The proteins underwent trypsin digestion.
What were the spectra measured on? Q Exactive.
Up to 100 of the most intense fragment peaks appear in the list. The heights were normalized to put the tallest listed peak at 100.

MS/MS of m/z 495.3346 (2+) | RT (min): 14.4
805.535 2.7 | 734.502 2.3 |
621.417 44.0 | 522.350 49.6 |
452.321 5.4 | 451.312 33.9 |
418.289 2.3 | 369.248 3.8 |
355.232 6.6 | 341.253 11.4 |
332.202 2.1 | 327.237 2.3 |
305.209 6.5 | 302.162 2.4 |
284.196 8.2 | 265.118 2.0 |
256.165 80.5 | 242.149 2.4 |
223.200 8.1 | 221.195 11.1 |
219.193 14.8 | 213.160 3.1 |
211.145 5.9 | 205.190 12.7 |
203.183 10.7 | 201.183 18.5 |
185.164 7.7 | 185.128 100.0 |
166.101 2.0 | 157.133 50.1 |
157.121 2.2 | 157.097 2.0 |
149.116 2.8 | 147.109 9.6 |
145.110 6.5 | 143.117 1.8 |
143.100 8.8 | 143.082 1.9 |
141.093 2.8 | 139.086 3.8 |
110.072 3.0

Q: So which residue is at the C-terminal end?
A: Lysine [K].

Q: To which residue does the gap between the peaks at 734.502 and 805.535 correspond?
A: The difference is 71.033, which corresponds to alanine (A), residue mass 71.037.

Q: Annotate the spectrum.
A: y1 (451.312); y2 (522.350); y3 (621.417); y4 (734.502); y5 (805.535); b2 (185.128); b3 (256.165); b4 (369.248); a2 (157.133); a4 (341.253); AA internal (143.082); IV-CO internal (185.164); IV internal (213.160); AIV internal (284.196); AAIV internal (355.232); whole tag (305.209)

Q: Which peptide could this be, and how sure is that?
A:
* LAAIVAK[iTRAQ8plex] (prob. 0.95)

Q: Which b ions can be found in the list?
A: b2, b3 and b4.